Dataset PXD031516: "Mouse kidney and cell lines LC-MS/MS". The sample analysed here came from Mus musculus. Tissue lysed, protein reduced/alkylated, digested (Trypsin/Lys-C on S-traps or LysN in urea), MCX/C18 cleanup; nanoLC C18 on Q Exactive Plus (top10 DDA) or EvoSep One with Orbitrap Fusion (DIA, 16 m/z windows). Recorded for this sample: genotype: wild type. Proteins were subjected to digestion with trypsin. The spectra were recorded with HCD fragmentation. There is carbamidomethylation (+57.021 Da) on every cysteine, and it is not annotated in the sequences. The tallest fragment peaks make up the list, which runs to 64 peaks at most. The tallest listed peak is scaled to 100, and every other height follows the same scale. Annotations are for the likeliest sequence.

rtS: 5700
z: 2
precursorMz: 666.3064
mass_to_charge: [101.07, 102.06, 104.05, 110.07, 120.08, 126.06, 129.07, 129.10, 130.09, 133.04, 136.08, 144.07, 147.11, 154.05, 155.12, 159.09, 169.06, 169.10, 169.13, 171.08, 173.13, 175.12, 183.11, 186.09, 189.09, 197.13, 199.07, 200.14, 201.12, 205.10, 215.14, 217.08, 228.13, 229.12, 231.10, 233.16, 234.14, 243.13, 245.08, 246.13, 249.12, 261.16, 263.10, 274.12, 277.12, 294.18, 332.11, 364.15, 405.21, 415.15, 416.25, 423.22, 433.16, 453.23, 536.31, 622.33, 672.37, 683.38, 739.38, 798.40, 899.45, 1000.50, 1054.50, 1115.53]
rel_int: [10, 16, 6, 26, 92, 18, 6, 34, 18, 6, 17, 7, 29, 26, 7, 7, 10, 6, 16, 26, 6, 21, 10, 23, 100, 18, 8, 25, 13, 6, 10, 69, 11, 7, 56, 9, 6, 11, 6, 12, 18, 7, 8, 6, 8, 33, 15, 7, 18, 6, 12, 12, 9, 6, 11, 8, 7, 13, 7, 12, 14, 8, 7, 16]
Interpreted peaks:
102.06 imm E
120.08 imm F
129.10 y_1-H2O
130.09 y_1-NH3
147.11 y_1
189.09 a_2
199.07 b_2-H2O
215.14 internal LE-CO
217.08 b_2
233.16 internal FL-CO
243.13 internal LE
245.08 internal ED
249.12 internal EF-CO
261.16 internal FL
263.10 internal DF
277.12 internal EF
294.18 y_2
332.11 b_3
364.15 internal TDF
405.21 y_3-H2O
415.15 b_4-H2O
423.22 y_3
433.16 b_4
536.31 y_4
683.38 y_5
798.40 y_6
899.45 y_7
1000.50 y_8
1115.53 y_9
Ranking:
1. SEDTTDFLEFK - confident, 99%
Elemental formula: C59H86N12O23
Calculated mass: 1330.5929 Da
Error: +4.0 ppm
Backbone bonds with an ion: 9 of 10
Protein match: HEAT repeat-containing protein 6 (Heatr6, Q6P1G0)
Location: 1056-1066
Measured neutral mass: 1330.598 Da